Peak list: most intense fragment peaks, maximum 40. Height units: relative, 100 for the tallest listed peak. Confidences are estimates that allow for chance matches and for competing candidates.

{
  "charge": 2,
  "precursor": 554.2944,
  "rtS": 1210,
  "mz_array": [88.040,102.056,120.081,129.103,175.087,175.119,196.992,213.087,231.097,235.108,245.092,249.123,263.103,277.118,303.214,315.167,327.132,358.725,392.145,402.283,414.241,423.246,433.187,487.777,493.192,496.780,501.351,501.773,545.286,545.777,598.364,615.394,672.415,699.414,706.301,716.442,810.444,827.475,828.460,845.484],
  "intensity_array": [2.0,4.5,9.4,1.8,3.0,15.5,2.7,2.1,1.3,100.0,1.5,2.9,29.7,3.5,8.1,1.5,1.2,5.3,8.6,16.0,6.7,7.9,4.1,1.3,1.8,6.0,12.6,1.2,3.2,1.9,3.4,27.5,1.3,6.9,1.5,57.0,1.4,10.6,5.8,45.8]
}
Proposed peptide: DFETNVVKR
Estimated confidence: firm, 99%
Elemental formula: C48H78N14O16; Calculated mass: 1106.5720 Da; Mass error: +2.0 ppm; Matched intensity: 96%; Backbone bonds with an ion: 8 of 8; From protein: PH domain-containing protein (SMACR_06313, A0A8S9A2Y7); Location: 222-230; Precursor neutral mass: 1106.574 Da; Residues the ladder does not order: none
What each peak is:
a1	88.040
immonium E	102.056
immonium F	120.081
y1	175.119
int(ET-H2O)	213.087
int(ET)	231.097
a2	235.108
b2-H2O	245.092
int(FE-CO)	249.123
b2	263.103
int(FE)	277.118
y2	303.214
int(TNV)	315.167
y6++	358.725
b3	392.145
y3	402.283
y7-H2O++	414.241
y7++	423.246
y8-H2O++	487.777
b4	493.192
y8++	496.780
y4	501.351
p-H2O++	545.286
p-NH3++	545.777
y5-NH3	598.364
y5	615.394
y6-NH3	699.414
b6	706.301
y6	716.442
y7-H2O	827.475
y7-NH3	828.460
y7	845.484

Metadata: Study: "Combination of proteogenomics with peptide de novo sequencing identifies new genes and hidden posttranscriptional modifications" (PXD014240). Sample: Sordaria macrospora. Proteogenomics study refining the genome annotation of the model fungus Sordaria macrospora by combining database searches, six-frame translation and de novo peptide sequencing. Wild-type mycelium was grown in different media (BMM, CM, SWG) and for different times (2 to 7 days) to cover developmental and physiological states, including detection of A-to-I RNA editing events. The protease here was trypsin.